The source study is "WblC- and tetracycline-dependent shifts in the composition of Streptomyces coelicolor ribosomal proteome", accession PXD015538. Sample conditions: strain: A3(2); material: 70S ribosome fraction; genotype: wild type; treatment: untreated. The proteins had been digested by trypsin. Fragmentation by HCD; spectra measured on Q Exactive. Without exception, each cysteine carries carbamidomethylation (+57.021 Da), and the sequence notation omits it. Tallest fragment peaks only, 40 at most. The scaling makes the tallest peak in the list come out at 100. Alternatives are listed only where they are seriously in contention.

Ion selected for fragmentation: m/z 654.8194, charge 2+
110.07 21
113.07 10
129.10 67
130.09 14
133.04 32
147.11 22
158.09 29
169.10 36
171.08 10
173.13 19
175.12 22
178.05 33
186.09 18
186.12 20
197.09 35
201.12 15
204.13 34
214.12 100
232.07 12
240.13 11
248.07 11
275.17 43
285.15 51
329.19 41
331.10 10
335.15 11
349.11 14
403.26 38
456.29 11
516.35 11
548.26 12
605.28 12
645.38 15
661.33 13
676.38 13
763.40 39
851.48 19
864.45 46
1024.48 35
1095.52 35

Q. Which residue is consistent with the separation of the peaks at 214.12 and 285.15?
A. A residue mass of 71.04, that of alanine (A), matches the observed gap of 71.03.

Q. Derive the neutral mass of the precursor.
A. The value is 1307.624 Da, the product of (m/z − 1.00728) and 2.

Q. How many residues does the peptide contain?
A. Peptide length = 12 residues.

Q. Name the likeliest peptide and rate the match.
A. VNACTSCIKAGK (0.99)

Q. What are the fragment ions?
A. 129.10 [y_1-H2O], 130.09 [y_1-NH3], 133.04 [Imm-C(cam)], 147.11 [y_1], 158.09 [NA-CO internal], 186.09 [NA internal], 186.12 [a_2], 197.09 [b_2-NH3], 204.13 [y_2], 214.12 [b_2], 232.07 [AC internal], 248.07 [SC internal], 275.17 [y_3], 285.15 [b_3], 331.10 [CTS-H2O internal], 349.11 [CTS internal], 403.26 [y_4], 516.35 [y_5], 548.26 [y_10++], 605.28 [y_11++], 676.38 [y_6], 763.40 [y_7], 864.45 [y_8], 1024.48 [y_9], 1095.52 [y_10]

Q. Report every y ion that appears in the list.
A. y1, y2, y3, y4, y5, y6, y7, y8, y9, y10 and y11.